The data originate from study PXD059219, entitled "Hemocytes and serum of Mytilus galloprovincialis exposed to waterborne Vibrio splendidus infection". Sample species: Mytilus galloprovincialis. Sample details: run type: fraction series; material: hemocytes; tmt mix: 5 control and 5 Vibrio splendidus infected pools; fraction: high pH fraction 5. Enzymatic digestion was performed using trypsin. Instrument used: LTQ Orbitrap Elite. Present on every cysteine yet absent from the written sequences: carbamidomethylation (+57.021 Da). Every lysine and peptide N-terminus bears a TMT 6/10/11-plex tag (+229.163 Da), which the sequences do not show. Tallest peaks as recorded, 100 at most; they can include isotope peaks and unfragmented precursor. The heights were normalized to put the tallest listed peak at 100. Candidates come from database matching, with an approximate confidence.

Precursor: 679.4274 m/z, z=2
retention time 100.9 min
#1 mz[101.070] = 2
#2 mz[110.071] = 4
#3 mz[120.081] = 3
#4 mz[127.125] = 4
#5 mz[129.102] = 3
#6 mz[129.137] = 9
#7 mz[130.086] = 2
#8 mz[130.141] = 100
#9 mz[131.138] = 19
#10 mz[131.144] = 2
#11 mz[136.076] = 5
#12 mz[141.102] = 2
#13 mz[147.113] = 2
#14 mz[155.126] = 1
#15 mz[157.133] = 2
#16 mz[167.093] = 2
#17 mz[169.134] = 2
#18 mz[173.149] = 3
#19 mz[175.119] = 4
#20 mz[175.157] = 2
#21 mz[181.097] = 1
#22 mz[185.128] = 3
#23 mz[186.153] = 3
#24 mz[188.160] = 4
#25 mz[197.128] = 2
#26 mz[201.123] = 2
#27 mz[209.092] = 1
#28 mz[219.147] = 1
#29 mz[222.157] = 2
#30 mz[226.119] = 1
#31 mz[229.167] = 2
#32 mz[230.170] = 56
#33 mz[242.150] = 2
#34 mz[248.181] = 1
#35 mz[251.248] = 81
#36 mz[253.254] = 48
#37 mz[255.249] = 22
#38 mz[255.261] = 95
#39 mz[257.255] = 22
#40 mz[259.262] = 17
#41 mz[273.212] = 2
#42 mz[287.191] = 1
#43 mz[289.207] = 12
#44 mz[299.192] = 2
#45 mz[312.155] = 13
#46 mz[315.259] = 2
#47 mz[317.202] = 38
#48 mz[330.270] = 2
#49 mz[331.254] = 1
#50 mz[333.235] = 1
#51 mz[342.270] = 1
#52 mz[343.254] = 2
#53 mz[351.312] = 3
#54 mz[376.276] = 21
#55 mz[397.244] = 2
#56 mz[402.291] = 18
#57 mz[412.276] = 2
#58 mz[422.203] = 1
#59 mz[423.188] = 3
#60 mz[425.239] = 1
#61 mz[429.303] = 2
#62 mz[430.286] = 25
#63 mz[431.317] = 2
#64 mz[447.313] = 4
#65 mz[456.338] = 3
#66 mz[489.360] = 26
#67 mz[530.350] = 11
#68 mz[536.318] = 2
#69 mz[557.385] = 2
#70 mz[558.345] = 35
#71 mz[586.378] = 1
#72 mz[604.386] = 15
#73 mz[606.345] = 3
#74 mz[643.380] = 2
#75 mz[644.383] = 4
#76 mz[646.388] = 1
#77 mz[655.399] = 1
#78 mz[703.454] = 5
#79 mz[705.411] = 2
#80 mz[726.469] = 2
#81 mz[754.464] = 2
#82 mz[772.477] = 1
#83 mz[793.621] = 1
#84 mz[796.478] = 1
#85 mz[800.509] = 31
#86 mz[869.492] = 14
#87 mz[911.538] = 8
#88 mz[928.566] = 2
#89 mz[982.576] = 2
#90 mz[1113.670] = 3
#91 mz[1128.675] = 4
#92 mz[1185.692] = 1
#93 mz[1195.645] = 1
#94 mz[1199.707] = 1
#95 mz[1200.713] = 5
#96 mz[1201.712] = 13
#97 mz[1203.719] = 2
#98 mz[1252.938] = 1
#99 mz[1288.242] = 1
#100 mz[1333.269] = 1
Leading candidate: SIQPVDIK, probability 99%
Modified residues: only the fixed ones | Molecular formula: C56[13C]8H110N12[15N]2O17 | Precursor error: +1.5 ppm | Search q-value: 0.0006 | From protein: Glucose-6-phosphate 1-dehydrogenase (MGAL_10B052569, A0A8B6F4F8) | Residues: 326-333 | Precursor neutral mass: 1356.840 Da
Interpreted peaks: y(1) = 376.276; y(2) = 489.360; y(3) = 604.386; y(4) = 703.454; y(5) = 800.509; y(6) = 928.566; b(1) = 317.202; b(2) = 430.286; b(3) = 558.345; b(4) = 655.399; b(5) = 754.464; b(6) = 869.492; b(7) = 982.576; y(3)-H2O = 586.378; y(6)-NH3 = 911.538; b(2)-H2O = 412.276; a(1) = 289.207; a(2) = 402.291; a(3) = 530.350; a(5) = 726.469; PVD internal = 312.155; PVDI internal = 425.239; Imm-Q = 101.070; tag ion = 230.170; reporter = 127.125; reporter = 129.137; reporter = 130.141; reporter = 131.138; reporter = 131.144